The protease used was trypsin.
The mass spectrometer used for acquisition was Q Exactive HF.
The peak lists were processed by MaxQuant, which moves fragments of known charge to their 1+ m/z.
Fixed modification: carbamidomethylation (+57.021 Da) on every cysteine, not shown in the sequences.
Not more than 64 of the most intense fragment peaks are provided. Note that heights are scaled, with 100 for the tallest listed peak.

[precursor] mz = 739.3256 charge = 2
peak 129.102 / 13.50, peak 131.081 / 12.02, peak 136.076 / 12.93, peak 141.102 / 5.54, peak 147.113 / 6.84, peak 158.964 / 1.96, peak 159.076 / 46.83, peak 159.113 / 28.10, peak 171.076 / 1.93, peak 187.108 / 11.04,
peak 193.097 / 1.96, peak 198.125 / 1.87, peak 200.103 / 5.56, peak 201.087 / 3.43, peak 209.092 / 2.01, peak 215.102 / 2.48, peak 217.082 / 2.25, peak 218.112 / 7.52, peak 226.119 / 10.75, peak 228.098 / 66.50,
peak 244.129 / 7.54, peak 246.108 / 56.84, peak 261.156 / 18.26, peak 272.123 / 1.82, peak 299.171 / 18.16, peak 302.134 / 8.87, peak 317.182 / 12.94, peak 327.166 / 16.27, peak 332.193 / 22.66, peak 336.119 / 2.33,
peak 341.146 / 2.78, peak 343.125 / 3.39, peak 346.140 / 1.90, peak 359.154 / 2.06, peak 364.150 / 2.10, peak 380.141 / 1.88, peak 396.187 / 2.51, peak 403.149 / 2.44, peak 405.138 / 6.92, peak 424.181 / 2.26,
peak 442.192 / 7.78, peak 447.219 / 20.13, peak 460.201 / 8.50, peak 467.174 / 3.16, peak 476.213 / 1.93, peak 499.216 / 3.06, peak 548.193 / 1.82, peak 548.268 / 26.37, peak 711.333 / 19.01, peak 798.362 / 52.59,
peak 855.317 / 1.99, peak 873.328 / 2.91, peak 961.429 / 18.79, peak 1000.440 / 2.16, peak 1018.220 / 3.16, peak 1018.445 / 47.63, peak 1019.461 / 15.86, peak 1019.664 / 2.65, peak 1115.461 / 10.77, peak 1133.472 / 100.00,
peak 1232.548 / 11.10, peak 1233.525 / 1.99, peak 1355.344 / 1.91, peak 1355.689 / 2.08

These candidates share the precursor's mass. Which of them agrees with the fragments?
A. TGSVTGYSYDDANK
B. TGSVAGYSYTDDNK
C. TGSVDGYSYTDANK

C - TGSVDGYSYTDANK.

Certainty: 0.99
Ions assigned:
147.113,y1
261.156,y2
332.193,y3
447.219,y4
548.268,y5
711.333,y6
798.362,y7
961.429,y8
1018.445,y9
1133.472,y10
1232.548,y11
159.076,b2
246.108,b3
460.201,b5
129.102,y1-H2O
244.129,y2-NH3
1000.440,y9-H2O
1115.461,y10-H2O
228.098,b3-H2O
327.166,b4-H2O
442.192,b5-H2O
499.216,b6-H2O
131.081,a2
218.112,a3
159.113,int(SV-CO)
187.108,int(SV)
215.102,int(VD)
217.082,int(TD)
272.123,int(VDG)
302.134,int(SVD)
336.119,int(DGY)
359.154,int(GSVD)
467.174,int(SYTD)
136.076,immonium Y